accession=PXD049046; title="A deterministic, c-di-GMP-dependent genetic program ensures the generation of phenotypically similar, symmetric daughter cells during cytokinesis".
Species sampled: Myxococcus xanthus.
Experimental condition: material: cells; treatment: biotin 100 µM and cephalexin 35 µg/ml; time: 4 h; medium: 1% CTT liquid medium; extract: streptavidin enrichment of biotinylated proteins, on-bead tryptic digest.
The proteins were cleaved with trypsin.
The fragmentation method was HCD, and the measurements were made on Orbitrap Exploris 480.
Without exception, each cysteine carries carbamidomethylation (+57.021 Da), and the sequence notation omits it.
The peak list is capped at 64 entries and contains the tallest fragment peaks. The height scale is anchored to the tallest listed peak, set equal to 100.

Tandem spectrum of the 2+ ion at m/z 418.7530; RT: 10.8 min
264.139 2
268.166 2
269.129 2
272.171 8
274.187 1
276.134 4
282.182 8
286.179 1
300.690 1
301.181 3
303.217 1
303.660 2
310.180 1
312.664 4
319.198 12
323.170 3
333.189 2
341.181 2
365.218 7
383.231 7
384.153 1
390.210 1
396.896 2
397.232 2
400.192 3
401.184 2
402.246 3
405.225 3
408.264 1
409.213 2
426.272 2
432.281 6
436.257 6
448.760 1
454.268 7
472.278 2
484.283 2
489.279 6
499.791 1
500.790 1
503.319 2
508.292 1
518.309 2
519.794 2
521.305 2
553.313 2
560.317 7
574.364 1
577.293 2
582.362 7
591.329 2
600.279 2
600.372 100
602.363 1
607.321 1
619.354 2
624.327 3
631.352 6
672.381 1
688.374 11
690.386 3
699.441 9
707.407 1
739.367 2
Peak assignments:
319.198: y3 +TAK
432.281: y4 +L
503.319: y5 +A
600.372: y6 +P
300.690: y6^2
699.441: y7 +V
405.225: b4
518.309: b5 +L
619.354: b6 +T
310.180: b6^2
582.362: y6-H2O
672.381: b7-H2O
268.166: int(VPA)
282.182: int(PAL)
286.179: int(ALT)
383.231: int(PALT)
454.268: int(PALTA)
Putative peptide: HVPALTAK (near certain)
Modifications: none
Elemental formula: C38H65N11O10
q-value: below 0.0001
From protein: Tetratricopeptide repeat protein (HNV28_28500, A0A7Y4INS8)
Position in protein: 38-45
Taxon: Myxococcus xanthus
Probably co-isolated: FGAASGVAR, charge 2, m/z 418.22; its peaks: b3 276.134, y4 402.246, y5 489.279, y6 560.317, y7 631.352, y8 688.374